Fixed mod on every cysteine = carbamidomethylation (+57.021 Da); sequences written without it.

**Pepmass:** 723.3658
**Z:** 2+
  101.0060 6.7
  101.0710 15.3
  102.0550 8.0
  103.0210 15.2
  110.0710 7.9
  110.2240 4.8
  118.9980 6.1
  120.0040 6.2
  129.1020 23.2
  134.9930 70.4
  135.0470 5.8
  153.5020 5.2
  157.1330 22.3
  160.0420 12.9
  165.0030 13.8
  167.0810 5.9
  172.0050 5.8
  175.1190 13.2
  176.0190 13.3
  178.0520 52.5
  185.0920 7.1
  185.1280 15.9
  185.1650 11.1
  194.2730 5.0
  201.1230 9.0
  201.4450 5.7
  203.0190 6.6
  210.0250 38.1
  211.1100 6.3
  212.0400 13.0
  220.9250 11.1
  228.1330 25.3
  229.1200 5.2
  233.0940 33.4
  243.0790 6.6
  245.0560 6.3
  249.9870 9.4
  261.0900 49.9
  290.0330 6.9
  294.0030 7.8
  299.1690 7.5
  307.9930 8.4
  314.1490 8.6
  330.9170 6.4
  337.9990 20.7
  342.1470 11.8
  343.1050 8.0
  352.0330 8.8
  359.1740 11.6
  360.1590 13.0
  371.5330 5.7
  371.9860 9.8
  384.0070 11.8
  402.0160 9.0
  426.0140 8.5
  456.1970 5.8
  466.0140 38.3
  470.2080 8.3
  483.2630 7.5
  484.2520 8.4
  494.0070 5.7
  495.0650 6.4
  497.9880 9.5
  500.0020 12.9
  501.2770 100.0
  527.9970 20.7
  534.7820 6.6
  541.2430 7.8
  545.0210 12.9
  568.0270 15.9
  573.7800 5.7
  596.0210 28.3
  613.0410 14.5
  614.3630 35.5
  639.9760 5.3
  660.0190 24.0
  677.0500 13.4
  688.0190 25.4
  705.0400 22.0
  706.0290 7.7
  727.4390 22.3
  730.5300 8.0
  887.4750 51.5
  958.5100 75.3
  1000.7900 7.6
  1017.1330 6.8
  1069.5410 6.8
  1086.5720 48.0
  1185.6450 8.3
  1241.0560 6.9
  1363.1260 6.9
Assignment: EMVQACLLPGATR
Probability correct: 0.99
Also possible: nothing close
Modifications: only the fixed ones
Elemental formula: C60H104N18O19S2
Precursor error: +0.3 ppm
Bonds covered: 8 of 12
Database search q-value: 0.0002
Protein's organism: Arabidopsis thaliana
Order not shown by the fragments: E1-M2, P9-T12
Peak annotations:
m/z 101.0710: immonium Q
m/z 102.0550: a1
m/z 175.1190: y1
m/z 233.0940: a2
m/z 243.0790: b2-18
m/z 261.0900: b2
m/z 299.1690: y6-17^2+
m/z 342.1470: b3-18
m/z 359.1740: internal MVQ
m/z 360.1590: b3
m/z 470.2080: b4-18
m/z 483.2630: y5-18
m/z 484.2520: y5-17
m/z 501.2770: y5
m/z 534.7820: y10-18^2+
m/z 541.2430: b5-18
m/z 614.3630: y6
m/z 727.4390: y7
m/z 887.4750: y8
m/z 958.5100: y9
m/z 1069.5410: y10-17
m/z 1086.5720: y10
m/z 1185.6450: y11

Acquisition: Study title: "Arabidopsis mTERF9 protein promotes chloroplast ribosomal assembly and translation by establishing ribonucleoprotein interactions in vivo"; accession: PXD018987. The biological source of the sample is Arabidopsis thaliana. Protein cleavage by trypsin. Spectra from Q Exactive.